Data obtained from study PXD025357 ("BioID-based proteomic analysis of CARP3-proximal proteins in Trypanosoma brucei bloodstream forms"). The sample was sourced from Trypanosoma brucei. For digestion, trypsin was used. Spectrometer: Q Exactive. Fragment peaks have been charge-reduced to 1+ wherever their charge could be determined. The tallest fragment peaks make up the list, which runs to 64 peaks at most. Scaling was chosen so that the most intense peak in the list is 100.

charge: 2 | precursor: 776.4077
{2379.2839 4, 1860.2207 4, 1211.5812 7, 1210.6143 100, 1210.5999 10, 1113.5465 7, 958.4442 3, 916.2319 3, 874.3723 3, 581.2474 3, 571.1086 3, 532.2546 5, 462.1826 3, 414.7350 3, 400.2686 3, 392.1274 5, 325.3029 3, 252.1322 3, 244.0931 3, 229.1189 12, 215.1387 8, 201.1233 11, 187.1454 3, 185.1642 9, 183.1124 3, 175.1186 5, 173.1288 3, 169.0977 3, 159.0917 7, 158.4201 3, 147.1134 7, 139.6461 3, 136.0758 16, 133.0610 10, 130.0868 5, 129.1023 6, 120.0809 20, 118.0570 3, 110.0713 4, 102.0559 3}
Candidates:
1) DLLPPELLEPMER: probable, 90%
Modified residues: none
Calculated mass: 1550.8014 Da
Mass error: -0.4 ppm
Matched intensity: 43%
From protein: T. brucei spp.-specific protein (Tb08.6H23.240, Q57U48)
Protein positions: 197-209
Organism: Trypanosoma brucei
Observed mass: 1550.801 Da
What each peak is:
{2379.2839 4 [?], 1860.2207 4 [?], 1211.5812 7 [?], 1210.6143 100 [y10], 1210.5999 10 [?], 1113.5465 7 [?], 958.4442 3 [?], 916.2319 3 [?], 874.3723 3 [?], 581.2474 3 [?], 571.1086 3 [?], 532.2546 5 [y4], 462.1826 3 [?], 414.7350 3 [?], 400.2686 3 [?], 392.1274 5 [?], 325.3029 3 [?], 252.1322 3 [?], 244.0931 3 [?], 229.1189 12 [b2], 215.1387 8 [?], 201.1233 11 [a2], 187.1454 3 [?], 185.1642 9 [?], 183.1124 3 [?], 175.1186 5 [y1], 173.1288 3 [?], 169.0977 3 [?], 159.0917 7 [?], 158.4201 3 [?], 147.1134 7 [?], 139.6461 3 [?], 136.0758 16 [?], 133.0610 10 [?], 130.0868 5 [?], 129.1023 6 [?], 120.0809 20 [?], 118.0570 3 [?], 110.0713 4 [?], 102.0559 3 [immonium E]}